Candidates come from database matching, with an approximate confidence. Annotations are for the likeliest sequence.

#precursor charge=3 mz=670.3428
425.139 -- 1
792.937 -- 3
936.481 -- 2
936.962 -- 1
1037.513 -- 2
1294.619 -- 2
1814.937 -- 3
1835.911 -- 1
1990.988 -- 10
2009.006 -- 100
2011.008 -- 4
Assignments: 792.937 (y13 2+), 1814.937 (y15), 936.481 (y16 2+), 425.139 (b4), 1037.513 (b9), 1294.619 (b11), 2009.006 (parent)
Hits:
  HGDDLRNTKQEIAEINR, fairly confident, 90%
Formula: C82H137N29O30; Calculated monoisotopic mass: 2008.0086 Da; Share of listed intensity explained: 87%; Bonds covered: 5 of 16; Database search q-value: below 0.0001

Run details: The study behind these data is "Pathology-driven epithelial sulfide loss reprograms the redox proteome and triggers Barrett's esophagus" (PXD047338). The sample is from Homo sapiens. Recorded for this sample: material: esophageal biopsy. Peptides were generated by digestion with trypsin. The instrument in this experiment was timsTOF Pro 2.